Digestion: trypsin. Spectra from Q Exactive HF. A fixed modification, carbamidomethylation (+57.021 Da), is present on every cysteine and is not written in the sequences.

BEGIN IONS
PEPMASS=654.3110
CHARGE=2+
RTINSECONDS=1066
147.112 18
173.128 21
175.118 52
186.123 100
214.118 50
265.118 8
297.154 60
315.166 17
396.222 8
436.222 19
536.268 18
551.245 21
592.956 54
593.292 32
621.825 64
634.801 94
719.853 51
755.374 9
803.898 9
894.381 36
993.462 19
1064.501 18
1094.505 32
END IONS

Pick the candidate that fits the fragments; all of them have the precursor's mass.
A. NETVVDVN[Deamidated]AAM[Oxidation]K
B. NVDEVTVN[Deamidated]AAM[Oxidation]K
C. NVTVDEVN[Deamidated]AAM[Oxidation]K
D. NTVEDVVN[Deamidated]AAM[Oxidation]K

Option C: NVTVDEVN[Deamidated]AAM[Oxidation]K. Matches among the b and y ions: 3 for A, 5 for B, 8 for C and 5 for D.

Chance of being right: 0.99
Peak labels:
ion	m/z
y1	147.112
y4	436.222
y5	551.245
y8	894.381
y9	993.462
y10	1094.505
b2	214.118
b3	315.166
b3-18	297.154
b4-18	396.222
a2	186.123